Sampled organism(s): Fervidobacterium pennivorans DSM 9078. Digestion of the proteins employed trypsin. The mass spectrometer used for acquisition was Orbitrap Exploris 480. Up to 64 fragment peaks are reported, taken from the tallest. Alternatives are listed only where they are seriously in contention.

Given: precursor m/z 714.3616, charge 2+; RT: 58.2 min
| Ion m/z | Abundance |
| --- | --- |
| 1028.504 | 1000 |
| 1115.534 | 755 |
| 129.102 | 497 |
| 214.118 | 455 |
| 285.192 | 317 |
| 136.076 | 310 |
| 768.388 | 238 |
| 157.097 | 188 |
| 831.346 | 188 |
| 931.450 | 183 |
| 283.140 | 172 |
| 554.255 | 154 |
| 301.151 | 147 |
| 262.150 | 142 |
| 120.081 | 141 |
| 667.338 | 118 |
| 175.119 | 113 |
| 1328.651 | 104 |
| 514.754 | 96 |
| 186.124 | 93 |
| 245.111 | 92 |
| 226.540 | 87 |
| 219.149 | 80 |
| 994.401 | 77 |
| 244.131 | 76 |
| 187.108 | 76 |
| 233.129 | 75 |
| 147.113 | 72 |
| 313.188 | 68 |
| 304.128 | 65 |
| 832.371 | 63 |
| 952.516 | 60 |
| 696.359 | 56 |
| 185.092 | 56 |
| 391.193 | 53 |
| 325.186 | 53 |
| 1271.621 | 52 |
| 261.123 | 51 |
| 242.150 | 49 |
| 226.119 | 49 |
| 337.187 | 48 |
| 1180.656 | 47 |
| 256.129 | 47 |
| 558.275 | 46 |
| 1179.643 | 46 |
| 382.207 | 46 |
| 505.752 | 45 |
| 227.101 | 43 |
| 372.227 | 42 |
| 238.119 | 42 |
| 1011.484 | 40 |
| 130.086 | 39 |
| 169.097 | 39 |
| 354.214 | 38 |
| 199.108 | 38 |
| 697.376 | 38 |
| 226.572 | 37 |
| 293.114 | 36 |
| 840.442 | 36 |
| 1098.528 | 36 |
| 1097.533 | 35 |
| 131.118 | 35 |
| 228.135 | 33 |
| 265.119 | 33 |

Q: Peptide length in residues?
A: The peptide has 13 residues.

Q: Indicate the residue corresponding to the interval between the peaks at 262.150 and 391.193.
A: Between the peaks lies a gap of 129.043, matching glutamine (Q) with deamidation, for which the residue mass is 129.043.

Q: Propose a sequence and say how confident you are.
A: VGGVSPYTIYQ(+0.98)SR (almost certain, 99%)

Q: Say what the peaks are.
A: 129.102 [a2+], 136.076 [imm Y], 157.097 [b2+], 169.097 [internal VS-H2O], 175.119 [y1+], 185.092 [internal SP], 186.124 [a3+], 187.108 [internal VS], 214.118 [b3+], 226.119 [internal GVS-H2O], 233.129 [internal PY-CO], 244.131 [internal GVS], 261.123 [internal PY], 262.150 [y2+], 265.119 [internal YT], 285.192 [a4+], 293.114 [internal YQ(+0.98)], 301.151 [internal GGVS], 313.188 [b4+], 382.207 [b5-H2O+], 391.193 [y3+], 505.752 [y8-H2O++], 514.754 [y8++], 554.255 [y4+], 558.275 [y9++], 667.338 [y5+], 768.388 [y6+], 931.450 [y7+], 1011.484 [y8-NH3+], 1028.504 [y8+], 1097.533 [y9-H2O+], 1098.528 [y9-H2O+ isotope], 1115.534 [y9+], 1271.621 [y11+], 1328.651 [y12+]

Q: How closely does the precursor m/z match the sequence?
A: The expected m/z is 714.3619, making the error -0.4 ppm.

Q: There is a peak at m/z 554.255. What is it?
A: Peak at m/z 554.255, assigned y4+: the last 4 residues (YQSR), charge 1+.

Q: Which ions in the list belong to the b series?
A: b2, b3 and b4.

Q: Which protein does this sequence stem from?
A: Peptidase family protein (Ferpe_1936, H9UEP2), residues 84 to 96.